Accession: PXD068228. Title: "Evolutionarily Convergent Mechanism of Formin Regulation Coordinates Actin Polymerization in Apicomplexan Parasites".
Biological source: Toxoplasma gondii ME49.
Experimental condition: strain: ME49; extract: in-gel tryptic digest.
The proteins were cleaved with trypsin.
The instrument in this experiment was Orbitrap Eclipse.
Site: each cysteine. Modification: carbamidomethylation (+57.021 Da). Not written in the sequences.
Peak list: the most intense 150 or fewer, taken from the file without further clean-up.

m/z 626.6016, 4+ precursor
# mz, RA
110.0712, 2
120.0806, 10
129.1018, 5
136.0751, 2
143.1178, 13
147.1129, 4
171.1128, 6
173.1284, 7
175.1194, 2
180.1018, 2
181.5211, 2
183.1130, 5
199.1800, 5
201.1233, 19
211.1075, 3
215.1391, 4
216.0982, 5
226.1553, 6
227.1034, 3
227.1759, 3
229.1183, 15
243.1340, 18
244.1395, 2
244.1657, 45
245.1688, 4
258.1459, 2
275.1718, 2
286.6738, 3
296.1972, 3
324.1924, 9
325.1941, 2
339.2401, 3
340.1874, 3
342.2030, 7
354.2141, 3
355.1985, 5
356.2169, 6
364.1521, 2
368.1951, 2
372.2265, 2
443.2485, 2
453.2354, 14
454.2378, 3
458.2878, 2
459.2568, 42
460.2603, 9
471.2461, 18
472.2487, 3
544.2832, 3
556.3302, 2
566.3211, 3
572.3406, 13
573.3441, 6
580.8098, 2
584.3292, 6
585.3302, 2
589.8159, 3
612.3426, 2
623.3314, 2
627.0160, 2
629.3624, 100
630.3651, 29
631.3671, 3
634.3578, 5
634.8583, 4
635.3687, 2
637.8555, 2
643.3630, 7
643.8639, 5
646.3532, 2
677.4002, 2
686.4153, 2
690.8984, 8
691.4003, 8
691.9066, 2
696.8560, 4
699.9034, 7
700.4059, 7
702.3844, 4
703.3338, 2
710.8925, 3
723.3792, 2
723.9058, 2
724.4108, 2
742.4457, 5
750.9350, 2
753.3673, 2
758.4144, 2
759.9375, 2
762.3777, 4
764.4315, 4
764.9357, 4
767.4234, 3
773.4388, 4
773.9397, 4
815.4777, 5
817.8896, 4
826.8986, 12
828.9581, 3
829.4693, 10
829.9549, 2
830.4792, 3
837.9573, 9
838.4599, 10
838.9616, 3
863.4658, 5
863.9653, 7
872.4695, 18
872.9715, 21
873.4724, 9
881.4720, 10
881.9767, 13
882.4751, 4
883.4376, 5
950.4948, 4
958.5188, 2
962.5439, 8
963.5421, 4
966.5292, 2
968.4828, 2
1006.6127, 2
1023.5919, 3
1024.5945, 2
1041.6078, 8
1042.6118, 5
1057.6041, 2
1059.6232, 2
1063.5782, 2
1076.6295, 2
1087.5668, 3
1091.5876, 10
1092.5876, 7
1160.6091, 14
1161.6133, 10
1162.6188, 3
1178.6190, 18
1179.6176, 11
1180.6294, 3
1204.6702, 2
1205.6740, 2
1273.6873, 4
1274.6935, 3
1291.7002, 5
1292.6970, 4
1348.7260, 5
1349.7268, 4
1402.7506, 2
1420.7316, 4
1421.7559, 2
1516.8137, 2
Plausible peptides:
#1 EVIELPIKHPELFESLGISQPK | 99%
Share of listed intensity explained: 69%
Bond coverage: 16 of 21
Order taken from the database: E1-V2, P6-H9, P10-E11
Ion assignments: y6 = 629.3624, y2 = 244.1657, y4 = 459.2568, y6 M+1 = 630.3651, b15-18^2 M+1 = 872.9715, a2 = 201.1233, b15-18^2 = 872.4695, b4 = 471.2461, int IE = 243.1340, b2 = 229.1183, b4-18 = 453.2354, y5 = 572.3406, b15^2 M+1 = 881.9767, int LG-28 = 143.1178, imm F = 120.0806, b15^2 = 881.4720, b14^2 M+1 = 838.4599, b14^2 = 837.9573, b3-18 = 324.1924, b15-18^2 M+2 = 873.4724, y4 M+1 = 460.2603, b12-18^2 = 690.8984, b12-18^2 M+1 = 691.4003, b9-18 = 1041.6078, b3 = 342.2030, b12^2 = 699.9034, b11^2 = 643.3630, b12^2 M+1 = 700.4059, int LG = 171.1128, y2-18 = 226.1553, int IEL = 356.2169, y5 M+1 = 573.3441, b5 = 584.3292, b11^2 M+1 = 643.8639, y1-18 = 129.1018, y7 = 742.4457, b11-18^2 = 634.3578, int SQ = 216.0982, b9-18 M+1 = 1042.6118, y3-17 = 355.1985, b13^2 = 773.4388, y2 M+1 = 245.1688, b15^2 M+2 = 882.4751, int IE-28 = 215.1391, b13^2 M+1 = 773.9397, b11-18^2 M+1 = 634.8583, b13-18^2 M+1 = 764.9357, y1 = 147.1129, b13-18^2 = 764.4315, b4 M+1 = 472.2487, b5-18 = 566.3211, y3-18 = 354.2141, b14-18^2 = 828.9581, int ELP = 340.1874, b4-18 M+1 = 454.2378, b2-18 = 211.1075, int PIK = 339.2401, y6 M+2 = 631.3671, b14^2 M+2 = 838.9616, int PE = 227.1034, y5^2 = 286.6738, b12-18^2 M+2 = 691.9066, int FES = 364.1521, int PELFES = 703.3338, a5 = 556.3302, y3 = 372.2265, b3-18 M+1 = 325.1941, a4 = 443.2485, b5 M+1 = 585.3302, imm H = 110.0712, int IE M+1 = 244.1395, b17^2 = 966.5292, int SLG = 258.1459, y9 = 958.5188, b9 = 1059.6232